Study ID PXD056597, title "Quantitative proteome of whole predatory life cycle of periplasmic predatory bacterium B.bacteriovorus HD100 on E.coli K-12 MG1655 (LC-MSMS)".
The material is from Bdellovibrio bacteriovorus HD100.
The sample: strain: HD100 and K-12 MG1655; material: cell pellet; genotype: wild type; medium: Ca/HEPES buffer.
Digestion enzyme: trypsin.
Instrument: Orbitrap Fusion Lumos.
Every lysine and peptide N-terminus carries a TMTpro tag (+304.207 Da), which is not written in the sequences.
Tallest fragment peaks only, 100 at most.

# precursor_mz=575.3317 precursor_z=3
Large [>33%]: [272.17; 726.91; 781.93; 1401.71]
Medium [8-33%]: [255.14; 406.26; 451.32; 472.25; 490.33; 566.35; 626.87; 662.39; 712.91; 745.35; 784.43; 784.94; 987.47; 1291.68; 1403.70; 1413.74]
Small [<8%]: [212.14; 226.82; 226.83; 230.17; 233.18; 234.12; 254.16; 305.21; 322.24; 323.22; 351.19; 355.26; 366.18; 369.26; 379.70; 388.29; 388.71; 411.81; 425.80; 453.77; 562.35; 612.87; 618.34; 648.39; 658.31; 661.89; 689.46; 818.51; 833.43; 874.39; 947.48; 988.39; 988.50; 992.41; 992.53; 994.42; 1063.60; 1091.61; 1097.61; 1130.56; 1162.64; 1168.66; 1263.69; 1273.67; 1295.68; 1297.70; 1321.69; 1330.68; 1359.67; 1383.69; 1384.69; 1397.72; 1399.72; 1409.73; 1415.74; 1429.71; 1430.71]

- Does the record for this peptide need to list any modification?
  None.

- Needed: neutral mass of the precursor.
  Neutral mass = 3 × (m/z − 1.00728) = 1722.973 Da.

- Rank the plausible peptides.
  KIESGEAEPR (confidence 99%)

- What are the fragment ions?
  254.16 is y2-H2O | 255.14 is y2-NH3 | 272.17 is y2 | 305.21 is tag ion | 369.26 is b1 2+ | 425.80 is b2 2+ | 472.25 is y4 | 490.33 is b3 2+ | 562.35 is b5 2+ | 626.87 is b6 2+ | 658.31 is y6 | 662.39 is b7 2+ | 726.91 is b8 2+ | 745.35 is y7 | 874.39 is y8 | 987.47 is y9

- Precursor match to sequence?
  theoretical_mz=575.3327; error=-1.7 ppm.

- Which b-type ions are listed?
  b1, b2, b3, b5, b6, b7 and b8.

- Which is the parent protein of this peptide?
  TPR-domain containing protein (Bd0847, Q6MPK5), residues 119 to 128.